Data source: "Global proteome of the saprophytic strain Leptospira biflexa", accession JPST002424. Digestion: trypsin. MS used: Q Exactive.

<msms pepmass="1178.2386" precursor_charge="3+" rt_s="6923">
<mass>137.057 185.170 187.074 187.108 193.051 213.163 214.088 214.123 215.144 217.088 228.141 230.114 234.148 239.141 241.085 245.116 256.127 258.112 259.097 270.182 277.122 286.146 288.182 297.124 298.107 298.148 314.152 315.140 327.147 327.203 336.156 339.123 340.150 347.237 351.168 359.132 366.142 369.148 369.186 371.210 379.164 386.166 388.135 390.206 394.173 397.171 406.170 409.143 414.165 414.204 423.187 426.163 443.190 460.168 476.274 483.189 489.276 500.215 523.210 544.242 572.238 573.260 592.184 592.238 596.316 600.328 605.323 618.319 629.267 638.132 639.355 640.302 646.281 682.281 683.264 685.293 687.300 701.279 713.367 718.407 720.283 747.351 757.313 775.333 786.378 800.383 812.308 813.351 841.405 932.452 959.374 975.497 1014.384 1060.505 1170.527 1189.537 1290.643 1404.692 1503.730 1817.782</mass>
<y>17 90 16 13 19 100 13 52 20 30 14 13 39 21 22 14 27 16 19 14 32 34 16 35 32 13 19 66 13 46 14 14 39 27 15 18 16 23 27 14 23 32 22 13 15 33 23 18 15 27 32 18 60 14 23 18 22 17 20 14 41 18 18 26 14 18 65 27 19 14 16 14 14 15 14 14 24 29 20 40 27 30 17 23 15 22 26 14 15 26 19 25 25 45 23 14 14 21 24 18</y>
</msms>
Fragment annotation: 234.148 is y2; 347.237 is y3; 476.274 is y4; 605.323 is y5; 718.407 is y6; 975.497 is y8; 1290.643 is y11; 1404.692 is y12; 1503.730 is y13; 213.163 is b2; 489.276 is b4; 618.319 is b5; 747.351 is b6; 932.452 is b8; 1060.505 is b9; 1189.537 is b10; 1817.782 is b16; 600.328 is b5-H2O; 786.378 is b7-H2O; 185.170 is a2; 270.182 is internal-GVI; 286.146 is internal-EGV; 314.152 is internal-GQQ; 327.203 is internal-IVN; 386.166 is internal-QQE; 388.135 is internal-EEE; 390.206 is internal-LFE; 406.170 is internal-FEE; 414.204 is internal-QEGV; 443.190 is internal-EGQQ; 460.168 is internal-DSEQ
Candidates, best first:
1. VLFEEEGQQEEGQQEGVIVNIDSEQIEELSK: confident
Modified residues: none | Formula: C150H238N38O60 | Calculated mass: 3531.6740 Da | Share of listed intensity explained: 40% | Backbone bonds with an ion: 17 of 30 | Measured neutral mass: 3531.694 Da | Order not shown by the fragments: V1-L2, F3-E4, G7-Q8, E11-G16, V17-I18, I21-S23, E24-Q25, S30-K31